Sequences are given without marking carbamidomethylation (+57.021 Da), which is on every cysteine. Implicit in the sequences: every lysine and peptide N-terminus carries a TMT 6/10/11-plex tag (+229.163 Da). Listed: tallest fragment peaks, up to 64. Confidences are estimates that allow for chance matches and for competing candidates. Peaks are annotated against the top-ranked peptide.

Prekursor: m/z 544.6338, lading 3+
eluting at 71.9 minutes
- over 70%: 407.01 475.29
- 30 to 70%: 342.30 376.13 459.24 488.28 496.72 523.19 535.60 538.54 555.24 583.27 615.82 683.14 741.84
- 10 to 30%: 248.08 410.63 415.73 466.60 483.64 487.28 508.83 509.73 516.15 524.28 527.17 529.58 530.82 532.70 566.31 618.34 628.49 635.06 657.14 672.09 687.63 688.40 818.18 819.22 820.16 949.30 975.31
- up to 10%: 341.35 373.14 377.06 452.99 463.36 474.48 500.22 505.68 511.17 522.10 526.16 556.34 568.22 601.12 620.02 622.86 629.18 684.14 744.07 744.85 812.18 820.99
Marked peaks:
342.30	y3++
376.13	y1
377.06	y1 13C
407.01	y4++
410.63	b5++
475.29	b6++
488.28	y5++
523.19	y2
524.28	y2 13C
538.54	precursor-H2O+++
555.24	b7++
657.14	b4
683.14	y3
684.14	y3 13C
812.18	y4
949.30	b6
975.31	y5
First choice: LSLNYECFK
Est. probability: 99%
Matched intensity: 49%
Taxon: Mus musculus
Order not shown by the fragments: L1-N4

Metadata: The sample was sourced from Mus musculus. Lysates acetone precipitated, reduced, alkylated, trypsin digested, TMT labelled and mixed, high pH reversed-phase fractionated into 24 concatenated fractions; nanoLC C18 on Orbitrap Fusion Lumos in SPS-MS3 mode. Protease used: trypsin. The method of fragmentation was CID. Low-resolution MS/MS; allow 0.5 m/z on fragment masses.